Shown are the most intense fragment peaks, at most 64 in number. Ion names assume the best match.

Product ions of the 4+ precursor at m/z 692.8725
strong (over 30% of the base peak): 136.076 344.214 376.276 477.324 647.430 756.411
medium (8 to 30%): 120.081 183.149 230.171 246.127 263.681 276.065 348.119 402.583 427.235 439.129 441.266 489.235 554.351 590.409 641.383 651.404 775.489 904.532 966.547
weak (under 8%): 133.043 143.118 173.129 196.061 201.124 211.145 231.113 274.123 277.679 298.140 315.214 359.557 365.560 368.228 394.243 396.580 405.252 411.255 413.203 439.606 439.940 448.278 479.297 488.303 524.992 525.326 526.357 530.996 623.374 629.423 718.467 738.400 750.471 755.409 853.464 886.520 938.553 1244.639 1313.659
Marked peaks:
376.276 → y1 +K[TMT6plex]
477.324 → y2 +T
590.409 → y3 +L
647.430 → y4 +G
718.467 → y5 +A
775.489 → y6 +G
904.532 → y7 +E
344.214 → b1 +[TMT6plex]-N
441.266 → b2 +P
554.351 → b3 +L
641.383 → b4 +S
756.411 → b5 +D
853.464 → b6 +P
966.547 → b7 +L
1244.639 → b9 +YD
629.423 → y4-H2O
315.214 → y4-H2O²⁺
886.520 → y7-H2O
623.374 → b4-H2O
738.400 → b5-H2O
526.357 → a3
938.553 → a7
173.129 → int(LS-CO)
183.149 → int(PL-CO)
201.124 → int(LS)
211.145 → int(PL)
246.127 → int(C[Carbamidomethyl]I-CO)
274.123 → int(C[Carbamidomethyl]I)
276.065 → int(DC[Carbamidomethyl])
413.203 → int(PLSD)
439.129 → int(YDC[Carbamidomethyl])
489.235 → int(DPLY)
120.081 → immonium F
133.043 → immonium C(cam)
136.076 → immonium Y
230.171 → cleaved tag
Candidates:
- [TMT6plex]-NPLSDPLYDC[Carbamidomethyl]IFTVEGAGLTK[TMT6plex] (99%)
Mods: a TMT 6/10/11-plex tag on the N-terminus, carbamidomethylation on C10 and a TMT 6/10/11-plex tag on K21; Formula: C119[13C]8H200N26[15N]2O38S; Precursor mass error: +3.6 ppm; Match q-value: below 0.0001; From protein: Protein-glutamine gamma-glutamyltransferase 2 (Tgm2, P21981); Location: 610-630; Organism: Mus musculus; Measured neutral mass: 2767.461 Da; Residues the ladder does not order: Y8-D9, C10-V14

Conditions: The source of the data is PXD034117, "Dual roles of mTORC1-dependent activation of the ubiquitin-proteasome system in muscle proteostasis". Species sampled: Mus musculus. Recorded for this sample: material: skeletal muscle. Protease used: trypsin. Run on Q Exactive HF.